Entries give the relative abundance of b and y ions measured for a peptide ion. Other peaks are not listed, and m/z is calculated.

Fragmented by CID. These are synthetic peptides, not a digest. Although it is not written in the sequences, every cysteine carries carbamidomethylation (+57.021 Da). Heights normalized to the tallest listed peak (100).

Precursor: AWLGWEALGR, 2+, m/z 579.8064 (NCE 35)
175.119 (4) "y(1)"
232.140 (26) "y(2)"
258.124 (53) "b(2)"
273.156 (1) "y(5)^2"
345.224 (19) "y(3)"
366.195 (3) "y(6)^2"
371.208 (27) "b(3)"
416.262 (20) "y(4)"
428.229 (17) "b(4)"
451.248 (20) "y(8)^2"
544.288 (15) "y(9)^2"
545.304 (51) "y(5)"
614.309 (20) "b(5)"
731.383 (22) "y(6)"
743.351 (12) "b(6)"
788.405 (100) "y(7)"
814.388 (11) "b(7)"
901.489 (85) "y(8)"
927.472 (26) "b(8)"
984.494 (11) "b(9)"
1087.568 (1) "y(9)"

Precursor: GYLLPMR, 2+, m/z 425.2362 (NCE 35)
175.119 (26) "y(1)"
221.092 (30) "b(2)"
306.159 (2) "y(2)"
315.194 (10) "y(5)^2"
334.176 (64) "b(3)"
396.725 (36) "y(6)^2"
403.212 (100) "y(3)"
447.260 (55) "b(4)"
516.296 (73) "y(4)"
544.313 (3) "b(5)"
629.380 (68) "y(5)"
675.353 (12) "b(6)"
792.444 (1) "y(6)"

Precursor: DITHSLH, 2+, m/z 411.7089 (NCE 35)
156.077 (35) "y(1)"
229.118 (22) "b(2)"
234.116 (1) "b(4)^2"
247.130 (9) "y(4)^2"
269.161 (5) "y(2)"
277.632 (1) "b(5)^2"
297.653 (91) "y(5)^2"
330.166 (9) "b(3)"
334.174 (1) "b(6)^2"
354.195 (42) "y(6)^2"
356.193 (23) "y(3)"
467.225 (7) "b(4)"
493.252 (37) "y(4)"
554.257 (6) "b(5)"
594.299 (100) "y(5)"
667.341 (16) "b(6)"
707.383 (1) "y(6)"

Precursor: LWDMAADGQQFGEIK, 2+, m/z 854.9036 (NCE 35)
260.197 (9) "y(2)"
300.171 (9) "b(2)"
389.239 (5) "y(3)"
415.198 (26) "b(3)"
425.227 (1) "y(7)^2"
446.261 (22) "y(4)"
511.251 (2) "y(9)^2"
546.238 (5) "b(4)"
582.288 (1) "y(11)^2"
593.329 (33) "y(5)"
617.275 (31) "b(5)"
647.808 (4) "y(12)^2"
688.312 (27) "b(6)"
705.322 (7) "y(13)^2"
721.388 (27) "y(6)"
798.362 (9) "y(14)^2"
803.339 (36) "b(7)"
849.446 (1) "y(7)"
860.361 (1) "b(8)"
906.468 (69) "y(8)"
988.419 (15) "b(9)"
1021.495 (88) "y(9)"
1092.532 (100) "y(10)"
1116.478 (22) "b(10)"
1163.569 (47) "y(11)"
1263.546 (24) "b(11)"
1294.610 (19) "y(12)"
1320.568 (5) "b(12)"
1409.637 (36) "y(13)"
1449.610 (26) "b(13)"
1562.694 (24) "b(14)"